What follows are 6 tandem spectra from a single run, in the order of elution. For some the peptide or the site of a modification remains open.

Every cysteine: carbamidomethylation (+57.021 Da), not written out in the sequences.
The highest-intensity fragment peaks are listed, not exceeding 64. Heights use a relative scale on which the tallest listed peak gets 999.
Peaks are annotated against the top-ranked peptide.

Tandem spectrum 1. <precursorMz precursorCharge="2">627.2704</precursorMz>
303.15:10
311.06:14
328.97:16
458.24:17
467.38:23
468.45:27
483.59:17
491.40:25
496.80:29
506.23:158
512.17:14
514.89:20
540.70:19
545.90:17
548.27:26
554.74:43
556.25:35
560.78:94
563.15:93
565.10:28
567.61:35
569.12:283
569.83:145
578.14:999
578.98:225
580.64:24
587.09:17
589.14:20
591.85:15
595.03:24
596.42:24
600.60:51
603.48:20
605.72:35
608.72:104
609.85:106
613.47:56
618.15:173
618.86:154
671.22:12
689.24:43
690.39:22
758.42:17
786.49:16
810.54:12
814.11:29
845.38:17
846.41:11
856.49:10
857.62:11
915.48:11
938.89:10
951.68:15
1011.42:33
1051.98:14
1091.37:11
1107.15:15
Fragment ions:
y4: 491.40
y6: 689.24
b4: 565.10
y7-H3PO4: 758.42
y8-H3PO4: 845.38
prec-H3PO4²⁺: 578.14
prec-H2O²⁺: 618.15
y6+i: 690.39
y8-H3PO4+i: 846.41
Assignment: (ac)-MHSS(ph)PTSTRK
Estimated probability: 95%
Runners-up: none found
Modifications: acetylation on the N-terminus and phosphorylation on S4; Cleavages seen: 2 of 9; Protein match: Dynein axonemal intermediate chain 4 (Dnai4, E9PYY5)

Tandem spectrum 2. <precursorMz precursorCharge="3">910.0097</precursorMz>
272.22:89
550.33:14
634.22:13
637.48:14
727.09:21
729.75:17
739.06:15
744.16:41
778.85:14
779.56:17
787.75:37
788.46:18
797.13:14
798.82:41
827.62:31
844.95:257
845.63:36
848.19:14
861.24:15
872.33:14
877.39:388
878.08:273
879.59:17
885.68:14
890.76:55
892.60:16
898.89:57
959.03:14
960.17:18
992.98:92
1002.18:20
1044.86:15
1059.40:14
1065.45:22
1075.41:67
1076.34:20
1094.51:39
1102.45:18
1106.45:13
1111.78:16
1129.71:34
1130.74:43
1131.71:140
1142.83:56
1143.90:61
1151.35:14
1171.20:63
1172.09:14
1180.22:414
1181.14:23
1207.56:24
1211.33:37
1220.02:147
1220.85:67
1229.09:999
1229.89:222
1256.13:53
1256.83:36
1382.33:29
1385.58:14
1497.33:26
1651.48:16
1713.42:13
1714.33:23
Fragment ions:
y2: 272.22
y13²⁺: 798.82
y14²⁺: 827.62
y17²⁺: 992.98
y20²⁺: 1142.83
b7: 744.16
b10: 1075.41
b13: 1385.58
b22²⁺: 1229.09
y9-H3PO4: 1131.71
y19-H3PO4²⁺: 1065.45
y22-H2O²⁺: 1256.13
b22-H3PO4²⁺: 1180.22
b22-H2O²⁺: 1220.02
prec-H3PO4³⁺: 877.39
b10+i: 1076.34
Assignment: AQEDGQDSEDGPRGGS(ph)S(ph)EELHDPR
Estimated probability: 45%
Runners-up: AQEDGQDS(ph)EDGPRGGSS(ph)EELHDPR 30%; AQEDGQDS(ph)EDGPRGGS(ph)SEELHDPR 25%
Positional isomers that this scan does not fully resolve.
Protein match: Isoform 2 of Hepatoma-derived growth factor-related protein 2 (Hdgfl2, Q3UMU9-2)

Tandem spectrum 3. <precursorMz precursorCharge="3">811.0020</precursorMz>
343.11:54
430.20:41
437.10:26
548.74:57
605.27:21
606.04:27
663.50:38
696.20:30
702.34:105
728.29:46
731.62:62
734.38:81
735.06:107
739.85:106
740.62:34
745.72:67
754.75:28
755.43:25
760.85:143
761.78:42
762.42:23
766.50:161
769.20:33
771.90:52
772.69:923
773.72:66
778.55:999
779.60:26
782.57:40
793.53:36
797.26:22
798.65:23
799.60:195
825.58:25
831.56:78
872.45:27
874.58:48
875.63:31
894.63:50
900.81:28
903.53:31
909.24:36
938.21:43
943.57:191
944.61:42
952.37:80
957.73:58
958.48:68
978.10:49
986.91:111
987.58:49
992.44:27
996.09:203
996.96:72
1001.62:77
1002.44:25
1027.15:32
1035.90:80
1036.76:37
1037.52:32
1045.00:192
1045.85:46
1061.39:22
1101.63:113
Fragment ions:
y6: 728.29
y8: 872.45
y11²⁺: 605.27
y14²⁺: 762.42
y16²⁺: 874.58
y18²⁺: 1001.62
y19²⁺: 1045.00
y20²⁺: 1101.63
y20³⁺: 735.06
b3: 343.11
b4: 430.20
y16-H3PO4²⁺: 825.58
y18-H3PO4²⁺: 952.37
y19-H2O²⁺: 1035.90
b19-H2O²⁺: 986.91
b19²⁺ or y19-H3PO4²⁺: 996.09
prec-H3PO4³⁺: 778.55
Assignment: NDLSSS(ph)S(ph)GSLNLSHGSSSLEHR
Estimated probability: 60%
Runners-up: NDLSSS(ph)SGS(ph)LNLSHGSSSLEHR 15%; NDLSS(ph)SS(ph)GSLNLSHGSSSLEHR 10%
Positional isomers that this scan does not fully resolve.
Protein match: Rho guanine nucleotide exchange factor 10 (Arhgef10, Q8C033)

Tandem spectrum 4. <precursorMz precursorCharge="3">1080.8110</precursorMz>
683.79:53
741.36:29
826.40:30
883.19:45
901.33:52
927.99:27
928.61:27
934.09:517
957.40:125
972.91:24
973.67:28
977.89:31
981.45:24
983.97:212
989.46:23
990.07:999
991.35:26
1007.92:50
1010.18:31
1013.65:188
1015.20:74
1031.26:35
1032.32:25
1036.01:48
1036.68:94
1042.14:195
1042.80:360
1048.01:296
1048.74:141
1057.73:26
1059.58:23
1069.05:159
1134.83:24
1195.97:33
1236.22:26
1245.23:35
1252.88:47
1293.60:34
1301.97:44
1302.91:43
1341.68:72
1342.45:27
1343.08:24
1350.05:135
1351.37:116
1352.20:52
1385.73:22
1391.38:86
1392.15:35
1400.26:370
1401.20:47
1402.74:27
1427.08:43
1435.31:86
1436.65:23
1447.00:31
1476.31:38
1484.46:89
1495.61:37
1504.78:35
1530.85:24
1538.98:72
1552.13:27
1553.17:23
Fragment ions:
y14²⁺: 826.40
y21²⁺: 1245.23
y24²⁺: 1400.26
y24³⁺: 934.09
y26²⁺: 1484.46
y26³⁺: 990.07
y27³⁺: 1013.65
y28³⁺: 1042.80
y24-H2O²⁺: 1391.38
y26-H3PO4²⁺: 1435.31
y26-H2O³⁺: 983.97
y28-H2O³⁺: 1036.68
b25-H3PO4²⁺: 1350.05
y26-H3PO4³⁺ or y25³⁺: 957.40
y24-H3PO4²⁺ or y23²⁺: 1351.37
Assignment: DSAPAPVNSEEHEILVADTCDQNHS(ph)PLSK
Estimated probability: 80%
Runners-up: DSAPAPVNSEEHEILVADTCDQNHSPLS(ph)K 10%; DSAPAPVNSEEHEILVADT(ph)CDQNHSPLSK 5%
Positional isomers that this scan does not fully resolve.
Protein match: DNA endonuclease RBBP8 (Rbbp8, Q80YR6)

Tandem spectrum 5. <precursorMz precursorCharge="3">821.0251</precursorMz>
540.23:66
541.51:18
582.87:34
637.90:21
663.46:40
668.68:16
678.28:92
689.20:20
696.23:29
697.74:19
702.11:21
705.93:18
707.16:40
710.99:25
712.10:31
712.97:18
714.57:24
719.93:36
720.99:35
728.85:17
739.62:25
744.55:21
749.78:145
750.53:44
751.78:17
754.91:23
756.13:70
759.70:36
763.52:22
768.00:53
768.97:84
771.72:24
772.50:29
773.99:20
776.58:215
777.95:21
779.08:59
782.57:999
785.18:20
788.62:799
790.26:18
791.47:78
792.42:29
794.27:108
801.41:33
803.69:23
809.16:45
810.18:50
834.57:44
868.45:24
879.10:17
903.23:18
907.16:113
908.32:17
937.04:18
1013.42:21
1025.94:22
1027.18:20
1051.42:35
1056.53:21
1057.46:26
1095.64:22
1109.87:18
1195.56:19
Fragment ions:
y4: 540.23
y5: 707.16
y6: 794.27
y7: 907.16
y19²⁺: 1025.94
b15²⁺: 777.95
y5-H2O: 689.20
y6-H3PO4: 696.23
y11-H3PO4: 1195.56
b13²⁺ or y19-H2O³⁺: 678.28
b15-H2O²⁺ or y21³⁺: 768.97
prec-H3PO4³⁺: 788.62
y7+i: 908.32
Assignment: RSS(ph)AGSLESNVEGSIISS(ph)PHMR
Estimated probability: 40%
Runners-up: RS(ph)SAGSLESNVEGSIISS(ph)PHMR 30%; RSSAGS(ph)LESNVEGSIISS(ph)PHMR 20%
Positional isomers that this scan does not fully resolve.
Protein match: IQ motif and Sec7 domain 1 (Iqsec1, E9PUA3)

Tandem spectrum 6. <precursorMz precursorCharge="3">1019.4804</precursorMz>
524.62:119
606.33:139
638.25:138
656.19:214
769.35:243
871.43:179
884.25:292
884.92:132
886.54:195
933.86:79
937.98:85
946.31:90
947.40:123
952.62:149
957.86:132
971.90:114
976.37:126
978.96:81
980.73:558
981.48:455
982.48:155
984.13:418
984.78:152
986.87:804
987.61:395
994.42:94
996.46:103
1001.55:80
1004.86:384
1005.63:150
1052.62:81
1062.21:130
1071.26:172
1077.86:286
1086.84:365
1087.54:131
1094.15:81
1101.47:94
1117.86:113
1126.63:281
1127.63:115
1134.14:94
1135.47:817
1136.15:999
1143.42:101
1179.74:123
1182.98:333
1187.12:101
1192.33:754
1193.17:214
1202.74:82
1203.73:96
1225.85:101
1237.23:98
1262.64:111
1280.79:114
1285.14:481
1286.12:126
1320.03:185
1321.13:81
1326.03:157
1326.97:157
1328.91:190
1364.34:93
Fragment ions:
y5: 606.33
y7: 886.54
y16²⁺: 957.86
y19²⁺: 1135.47
y20²⁺: 1192.33
y21²⁺: 1285.14
y22²⁺: 1328.91
y23²⁺: 1364.34
b7-H2O: 769.35
y18²⁺ or y19-H3PO4²⁺: 1086.84
b22-H3PO4²⁺ or b21²⁺: 1225.85
prec-H3PO4³⁺: 986.87
Assignment: ISEASWLPEEHYSSSPEKILS(ph)PFSQK
Estimated probability: 70%
Runners-up: ISEASWLPEEHY(ph)SSSPEKILSPFSQK 5%; ISEASWLPEEHYSSS(ph)PEKILSPFSQK 5%
Positional isomers that this scan does not fully resolve.
Protein match: DmX-like protein 1 (Dmxl1, Q6PNC0)

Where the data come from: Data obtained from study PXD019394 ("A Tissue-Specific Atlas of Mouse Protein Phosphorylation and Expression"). Origin (species): Mus musculus. Sample details: run type: fraction series; material: testis; extract: phosphopeptides, SCX-IMAC enrichment; fraction: 9. Digested with trypsin. Instrument used: LTQ Orbitrap. Fragmentation used: CID. Expect fragment mass errors of up to 0.5 m/z.